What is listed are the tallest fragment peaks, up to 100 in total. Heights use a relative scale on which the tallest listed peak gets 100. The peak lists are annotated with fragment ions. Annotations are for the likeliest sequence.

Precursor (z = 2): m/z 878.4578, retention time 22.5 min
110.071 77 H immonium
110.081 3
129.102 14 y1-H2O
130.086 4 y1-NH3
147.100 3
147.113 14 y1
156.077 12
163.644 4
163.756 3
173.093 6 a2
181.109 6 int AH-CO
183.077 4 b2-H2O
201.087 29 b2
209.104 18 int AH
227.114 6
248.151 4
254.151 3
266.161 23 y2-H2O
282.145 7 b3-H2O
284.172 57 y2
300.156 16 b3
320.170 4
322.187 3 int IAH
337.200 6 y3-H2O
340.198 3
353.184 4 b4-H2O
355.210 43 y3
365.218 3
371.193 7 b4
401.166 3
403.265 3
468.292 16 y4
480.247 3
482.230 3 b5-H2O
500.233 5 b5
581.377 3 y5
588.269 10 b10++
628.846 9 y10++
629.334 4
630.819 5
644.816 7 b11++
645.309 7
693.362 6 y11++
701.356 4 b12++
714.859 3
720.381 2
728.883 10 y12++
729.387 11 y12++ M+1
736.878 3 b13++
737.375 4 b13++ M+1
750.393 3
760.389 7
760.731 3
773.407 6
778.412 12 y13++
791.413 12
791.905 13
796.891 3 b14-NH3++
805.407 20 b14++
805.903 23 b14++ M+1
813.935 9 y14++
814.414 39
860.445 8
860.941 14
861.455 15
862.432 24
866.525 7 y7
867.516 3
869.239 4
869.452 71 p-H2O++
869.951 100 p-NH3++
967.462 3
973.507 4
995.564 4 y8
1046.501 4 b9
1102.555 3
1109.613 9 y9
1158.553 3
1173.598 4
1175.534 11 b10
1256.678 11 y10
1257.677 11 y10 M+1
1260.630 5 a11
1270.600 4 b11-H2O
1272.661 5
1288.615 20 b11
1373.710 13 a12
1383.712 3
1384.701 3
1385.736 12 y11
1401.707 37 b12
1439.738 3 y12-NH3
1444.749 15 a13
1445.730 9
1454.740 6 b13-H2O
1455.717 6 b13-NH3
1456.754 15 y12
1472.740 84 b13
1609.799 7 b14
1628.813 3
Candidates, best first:
1) EAVAEFNEREIIAHK, 0.99
Modified residues: none
Molecular formula: C77H122N22O25
Calculated mass: 1754.8951 Da
Error: +3.4 ppm
Bond coverage: 14 of 14
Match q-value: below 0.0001
Taxon: Cellulophaga lytica
Precursor neutral mass: 1754.901 Da
Residues the ladder does not order: none

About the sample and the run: Species listed for the study: Cellulophaga lytica and Pseudosulfitobacter pseudonitzschiae. Recorded for this sample: material: cells from agar colonies; medium: RMAR agar (1.2% agar). Protease for the digest: trypsin. MS2 spectra: HCD, acquired on Orbitrap Exploris 480.